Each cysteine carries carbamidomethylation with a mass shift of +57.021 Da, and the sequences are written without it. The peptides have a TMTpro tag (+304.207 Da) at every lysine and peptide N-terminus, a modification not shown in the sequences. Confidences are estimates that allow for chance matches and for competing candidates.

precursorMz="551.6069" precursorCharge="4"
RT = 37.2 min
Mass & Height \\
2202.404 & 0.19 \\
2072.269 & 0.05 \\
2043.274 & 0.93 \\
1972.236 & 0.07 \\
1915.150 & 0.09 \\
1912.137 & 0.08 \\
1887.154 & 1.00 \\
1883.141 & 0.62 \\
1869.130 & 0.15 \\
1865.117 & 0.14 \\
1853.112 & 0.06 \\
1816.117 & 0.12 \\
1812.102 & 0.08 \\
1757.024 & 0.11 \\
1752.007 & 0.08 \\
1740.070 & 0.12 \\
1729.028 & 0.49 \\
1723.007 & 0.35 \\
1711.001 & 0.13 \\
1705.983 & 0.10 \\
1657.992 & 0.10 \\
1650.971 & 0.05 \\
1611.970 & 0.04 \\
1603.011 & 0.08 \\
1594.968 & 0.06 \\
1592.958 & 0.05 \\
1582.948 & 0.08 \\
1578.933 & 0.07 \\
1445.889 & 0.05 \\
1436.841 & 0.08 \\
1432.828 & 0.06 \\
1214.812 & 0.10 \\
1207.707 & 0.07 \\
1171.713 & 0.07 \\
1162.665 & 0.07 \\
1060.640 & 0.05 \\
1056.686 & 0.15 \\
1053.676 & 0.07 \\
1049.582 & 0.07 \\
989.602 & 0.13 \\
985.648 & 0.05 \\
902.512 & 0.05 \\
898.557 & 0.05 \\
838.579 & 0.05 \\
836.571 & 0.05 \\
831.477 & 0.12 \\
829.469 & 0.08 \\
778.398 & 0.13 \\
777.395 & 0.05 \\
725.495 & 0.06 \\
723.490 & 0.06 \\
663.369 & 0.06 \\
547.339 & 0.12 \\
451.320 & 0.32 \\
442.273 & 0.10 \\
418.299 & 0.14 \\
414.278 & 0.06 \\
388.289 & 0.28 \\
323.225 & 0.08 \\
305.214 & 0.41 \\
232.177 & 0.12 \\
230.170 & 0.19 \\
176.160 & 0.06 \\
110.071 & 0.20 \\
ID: HKDAFLKK (90%)
Molecular formula: C78[13C]28H175N17[15N]8O23 | Theoretical neutral mass: 2202.3995 Da | Error: -0.4 ppm | Intensity explained: 15% | Backbone bonds with an ion: 5 of 7 | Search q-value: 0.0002 | Protein: Dihydrolipoyllysine-residue succinyltransferase component of 2-oxoglutarate dehydrogenase complex, mitochondrial (Dlst, Q01205) | Residues: 267-274 | Precursor neutral mass: 2202.398 Da
Peak identities: y1 = 451.320, y5 = 1214.812, b1 = 442.273, b3 = 989.602, b4 = 1060.640, b5 = 1207.707, a1 = 414.278, immonium H = 110.071, intact tag = 305.214

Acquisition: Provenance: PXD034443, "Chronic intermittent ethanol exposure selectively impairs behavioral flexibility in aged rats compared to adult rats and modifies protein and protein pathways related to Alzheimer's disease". The sample under study is from Rattus norvegicus. Conditions of this sample: material: hippocampus; time: aged (70 weeks old at start); tmt mix: ethanol gavage and water gavage rats; fraction: 21. Cleavage enzyme: trypsin. Data acquired on Q Exactive HF.